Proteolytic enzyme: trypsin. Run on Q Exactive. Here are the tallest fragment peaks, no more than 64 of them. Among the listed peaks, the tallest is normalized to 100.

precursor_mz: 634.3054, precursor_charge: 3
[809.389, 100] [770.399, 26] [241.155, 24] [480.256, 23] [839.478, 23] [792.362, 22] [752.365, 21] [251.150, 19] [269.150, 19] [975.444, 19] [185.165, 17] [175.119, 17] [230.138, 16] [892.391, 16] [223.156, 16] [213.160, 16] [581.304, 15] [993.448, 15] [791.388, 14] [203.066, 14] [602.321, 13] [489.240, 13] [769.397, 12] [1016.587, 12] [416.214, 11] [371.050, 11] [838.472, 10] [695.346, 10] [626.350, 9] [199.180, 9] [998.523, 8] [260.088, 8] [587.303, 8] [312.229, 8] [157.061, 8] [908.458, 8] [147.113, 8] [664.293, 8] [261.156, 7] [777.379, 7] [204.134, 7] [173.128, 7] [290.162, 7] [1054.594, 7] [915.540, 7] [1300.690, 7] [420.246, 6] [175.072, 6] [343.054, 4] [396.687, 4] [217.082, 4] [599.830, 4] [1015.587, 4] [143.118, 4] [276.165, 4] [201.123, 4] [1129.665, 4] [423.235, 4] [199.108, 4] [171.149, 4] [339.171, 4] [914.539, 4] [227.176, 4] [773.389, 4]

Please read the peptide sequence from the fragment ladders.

The precursor m/z of 634.3054 at charge 3+ translates to a neutral mass of 1899.894 Da.

y ladder (C-terminus first), start = water + proton (19.018):
y1 175.119: +156.101 = R
y2 276.165: +101.046 = T
y3 423.235: +147.070 = F
y4 480.256: +57.021 = G
y5 581.304: +101.048 = T
y6 695.346: +114.042 = N
y7 752.365: +57.019 = G
y8 809.389: +57.024 = G
y9 908.458: +99.069 = V
Last y -> MH+ (whole peptide): 992.44 = an unresolved gap

b series | from N-terminus | start H+ (1.007):
b2 203.066: +202.059 = perhaps A + M, or D + S (order unknown)
b3 260.088: +57.022 = G
b? 664.293: +404.205 = an unresolved gap
b? 777.379: +113.086 = L/I
b? 993.448: +216.069 = perhaps D + T, or E + S (order unknown)

Result: <gap 202.059>G<gap 404.205>L<gap 216.069>VGGNTGFTR, incomplete where a mass is shown. L is written for L/I.

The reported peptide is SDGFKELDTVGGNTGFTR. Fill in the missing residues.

Gap 202.059 -> SD (202.059)
Gap 404.205 -> FKE (404.206)
Gap 216.069 -> DT (216.075)
Peptide mass: 1899.896 Da (calculated).

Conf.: 99%
Matched peaks: 173.128 = internal TV-CO, 175.072 = a2, 175.119 = y1, 201.123 = internal TV, 203.066 = b2, 217.082 = internal DT, 260.088 = b3, 276.165 = y2, 339.171 = y6-H2O^2, 396.687 = y8-NH3^2, 423.235 = y3, 480.256 = y4, 581.304 = y5, 664.293 = b6, 695.346 = y6, 752.365 = y7, 777.379 = b7, 792.362 = y8-NH3, 809.389 = y8, 908.458 = y9, 975.444 = b9-H2O, 993.448 = b9